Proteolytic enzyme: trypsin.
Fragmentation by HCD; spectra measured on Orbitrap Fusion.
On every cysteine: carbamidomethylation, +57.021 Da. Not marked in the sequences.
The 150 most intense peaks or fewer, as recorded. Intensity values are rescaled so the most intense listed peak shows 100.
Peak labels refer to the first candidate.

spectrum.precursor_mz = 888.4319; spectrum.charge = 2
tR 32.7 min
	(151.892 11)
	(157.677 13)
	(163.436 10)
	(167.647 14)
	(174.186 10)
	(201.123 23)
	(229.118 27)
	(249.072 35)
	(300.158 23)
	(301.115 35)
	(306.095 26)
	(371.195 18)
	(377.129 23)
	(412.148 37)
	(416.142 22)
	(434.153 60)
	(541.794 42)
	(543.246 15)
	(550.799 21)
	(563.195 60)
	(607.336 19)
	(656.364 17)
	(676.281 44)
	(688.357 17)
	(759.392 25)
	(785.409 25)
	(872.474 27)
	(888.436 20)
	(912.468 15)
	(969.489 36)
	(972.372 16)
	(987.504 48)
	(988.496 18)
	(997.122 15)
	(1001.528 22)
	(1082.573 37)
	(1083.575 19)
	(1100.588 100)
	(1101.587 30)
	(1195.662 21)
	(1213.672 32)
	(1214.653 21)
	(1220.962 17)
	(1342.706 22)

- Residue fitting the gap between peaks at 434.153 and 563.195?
  Spacing 129.042 -> glutamate (E), residue mass 129.043.

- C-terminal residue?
  It is aspartate (D).

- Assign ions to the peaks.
  249.072: y2 +DD; 306.095: y3 +G; 377.129: y4 +A; 434.153: y5 +G; 563.195: y6 +E; 676.281: y7 +I; 229.118: b2 +VE; 656.364: b6; 785.409: b7 +E; 987.504: b9 +TT; 1100.588: b10 +I; 550.799: b10²⁺; 1213.672: b11 +I; 607.336: b11²⁺; 1342.706: b12 +E; 416.142: y5-H2O; 969.489: b9-H2O; 1082.573: b10-H2O; 541.794: b10-H2O²⁺; 1195.662: b11-H2O; 201.123: a2; 888.436: precursor²⁺; 300.158: int IEG; 301.115: int GAGD; 371.195: int IEGA; 1083.575: b10-H2O 13C; 1101.587: b10 13C

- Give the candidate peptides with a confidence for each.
  VEIAKDETTIIEGAGDD
Reliability: 98%

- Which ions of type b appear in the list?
  b2, b6, b7, b9, b10, b11 and b12.

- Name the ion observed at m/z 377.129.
  mz=377.129; ion=y4; description=the last 4 residues (AGDD), charge 1+

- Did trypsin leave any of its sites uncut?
  Missed cleavage count: 1; located after K5.